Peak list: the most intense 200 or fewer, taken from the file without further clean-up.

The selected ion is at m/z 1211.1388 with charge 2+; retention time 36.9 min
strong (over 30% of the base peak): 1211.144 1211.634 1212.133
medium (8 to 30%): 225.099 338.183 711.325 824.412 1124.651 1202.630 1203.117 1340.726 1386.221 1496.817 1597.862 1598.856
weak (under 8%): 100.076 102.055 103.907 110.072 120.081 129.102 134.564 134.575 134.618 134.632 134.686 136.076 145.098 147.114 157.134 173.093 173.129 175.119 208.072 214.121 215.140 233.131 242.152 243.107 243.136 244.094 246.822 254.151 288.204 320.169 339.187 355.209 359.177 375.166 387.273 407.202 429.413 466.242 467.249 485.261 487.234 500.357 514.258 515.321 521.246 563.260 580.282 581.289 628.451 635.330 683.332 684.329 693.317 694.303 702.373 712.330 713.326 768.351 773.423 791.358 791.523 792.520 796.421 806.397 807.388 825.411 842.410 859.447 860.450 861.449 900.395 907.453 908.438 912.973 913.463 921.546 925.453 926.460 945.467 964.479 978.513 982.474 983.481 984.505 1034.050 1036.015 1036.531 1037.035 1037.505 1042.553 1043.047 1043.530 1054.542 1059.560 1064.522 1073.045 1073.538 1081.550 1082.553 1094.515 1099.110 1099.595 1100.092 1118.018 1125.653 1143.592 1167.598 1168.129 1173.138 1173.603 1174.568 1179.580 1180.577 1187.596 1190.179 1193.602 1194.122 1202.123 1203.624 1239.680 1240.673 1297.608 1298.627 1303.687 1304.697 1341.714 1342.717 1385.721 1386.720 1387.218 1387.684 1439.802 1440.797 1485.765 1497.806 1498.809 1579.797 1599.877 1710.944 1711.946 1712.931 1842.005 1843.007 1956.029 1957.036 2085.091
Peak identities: [(175.119, "y1"), (288.204, "y2"), (387.273, "y3"), (500.357, "y4"), (628.451, "y5"), (791.523, "y6"), (1124.651, "y9"), (1239.680, "y10"), (1340.726, "y11"), (1439.802, "y12"), (1496.817, "y13"), (1597.862, "y14"), (1710.944, "y15"), (1842.005, "y16"), (1956.029, "y17"), (978.513, "y17^2"), (1042.553, "y18^2"), (225.099, "b2"), (338.183, "b3"), (466.242, "b4"), (580.282, "b5"), (711.325, "b6"), (824.412, "b7"), (925.453, "b8"), (982.474, "b9"), (1081.550, "b10"), (320.169, "b3-H2O"), (563.260, "b5-NH3"), (693.317, "b6-H2O"), (694.303, "b6-NH3"), (806.397, "b7-H2O"), (807.388, "b7-NH3"), (907.453, "b8-H2O"), (908.438, "b8-NH3"), (964.479, "b9-H2O"), (1064.522, "b10-NH3"), (683.332, "a6"), (796.421, "a7"), (1202.123, "prec-H2O^2"), (1202.630, "prec-NH3^2"), (1211.144, "prec^2"), (215.140, "internal IT"), (242.152, "internal IQ"), (359.177, "internal NMI"), (487.234, "internal IQNM"), (102.055, "E immonium"), (110.072, "H immonium"), (120.081, "F immonium"), (136.076, "Y immonium"), (339.187, "b3+i"), (467.249, "b4+i"), (581.289, "b5+i"), (712.330, "b6+i"), (792.520, "y6+i"), (825.411, "b7+i"), (926.460, "b8+i"), (983.481, "b9+i"), (1043.047, "y18^2+i"), (1082.553, "b10+i"), (1125.653, "y9+i"), (1240.673, "y10+i"), (1440.797, "y12+i"), (1598.856, "y14+i"), (1711.946, "y15+i"), (1843.007, "y16+i"), (1957.036, "y17+i")]
Matches:
* SHIQNMITGVTDGFEYKLVIR (confidence 0.99)
Modified residues: none
Formula: C108H173N29O32S
Theoretical neutral mass: 2420.2522 Da
Error: +4.5 ppm
Explained intensity: 47%
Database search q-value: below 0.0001
Protein: Large ribosomal subunit protein uL6 (rpl6, Q6LXD7)
Residues the ladder does not order: S1-H2, G13-E15

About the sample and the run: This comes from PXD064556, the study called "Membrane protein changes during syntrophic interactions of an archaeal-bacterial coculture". Species listed for the study: Nitratidesulfovibrio vulgaris str. Hildenborough and Methanococcus maripaludis S2. Digestion of the proteins employed trypsin. Instrument: Orbitrap Exploris 480 (fragmentation by HCD).